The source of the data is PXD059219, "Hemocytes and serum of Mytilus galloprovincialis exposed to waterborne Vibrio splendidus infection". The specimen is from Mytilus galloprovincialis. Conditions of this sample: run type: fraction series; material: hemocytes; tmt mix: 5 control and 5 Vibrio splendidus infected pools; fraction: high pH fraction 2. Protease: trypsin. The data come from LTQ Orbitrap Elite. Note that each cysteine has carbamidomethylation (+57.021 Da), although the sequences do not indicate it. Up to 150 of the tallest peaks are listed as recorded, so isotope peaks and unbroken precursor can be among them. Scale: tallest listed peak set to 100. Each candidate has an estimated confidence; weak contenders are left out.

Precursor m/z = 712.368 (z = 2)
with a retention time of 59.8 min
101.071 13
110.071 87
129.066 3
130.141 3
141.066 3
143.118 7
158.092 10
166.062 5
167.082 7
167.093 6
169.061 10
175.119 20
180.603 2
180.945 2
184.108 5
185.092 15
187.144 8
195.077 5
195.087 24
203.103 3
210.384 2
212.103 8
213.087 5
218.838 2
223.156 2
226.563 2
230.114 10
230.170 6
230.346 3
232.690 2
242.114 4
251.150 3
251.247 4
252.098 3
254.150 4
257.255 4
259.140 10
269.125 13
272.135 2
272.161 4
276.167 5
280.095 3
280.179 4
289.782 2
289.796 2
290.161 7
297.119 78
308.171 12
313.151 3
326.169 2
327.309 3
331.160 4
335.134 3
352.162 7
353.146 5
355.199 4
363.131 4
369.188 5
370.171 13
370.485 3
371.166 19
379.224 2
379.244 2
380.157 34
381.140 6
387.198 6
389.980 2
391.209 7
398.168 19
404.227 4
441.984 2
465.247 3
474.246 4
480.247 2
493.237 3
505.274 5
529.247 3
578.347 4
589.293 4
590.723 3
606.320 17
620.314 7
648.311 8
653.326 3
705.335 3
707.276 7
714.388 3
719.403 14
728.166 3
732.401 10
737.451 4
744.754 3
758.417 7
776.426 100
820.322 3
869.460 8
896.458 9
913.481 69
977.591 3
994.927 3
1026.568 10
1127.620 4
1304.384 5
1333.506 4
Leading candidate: (pyro)-QGQTIHGITTQTR 99%
PTMs: cyclisation to pyroglutamate on the N-terminus
Chemical formula: C59H98N20O21
Theoretical neutral mass: 1422.7215 Da
Share of listed intensity explained: 73%
Backbone bonds with an ion: 11 of 12
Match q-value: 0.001
Protein: Insulin-like growth factor 2 mRNA-binding protein 1 (MGAL_10B074132, A0A8B6DGX5)
Location: 216-228
Observed mass: 1422.721 Da
Peak identities:
imm(Q)	101.071
imm(H)	110.071
a2	141.066
y1-NH3	158.092
int. HG-CO	167.093
b2	169.061
y1	175.119
int. TT-H2O	185.092
int. HG	195.087
int. TT	203.103
int. QT-H2O	212.103
int. IH-CO	223.156
int. QT	230.114
int. IH	251.150
int. GIT-H2O	254.150
y2-NH3	259.140
a3	269.125
int. GIT	272.161
y2	276.167
b3-NH3	280.095
b3	297.119
int. IHG	308.171
int. TTQ-H2O	313.151
int. TTQ	331.160
a4	370.171
b4-H2O	380.157
b4-NH3	381.140
y3-NH3	387.198
b4	398.168
y3	404.227
b5-H2O	493.237
y4	505.274
y5-NH3	589.293
y5	606.320
a6	620.314
b6	648.311
b7	705.335
y6	719.403
y7-H2O	758.417
y7	776.426
y8-NH3	896.458
y8	913.481
y9	1026.568
y10	1127.620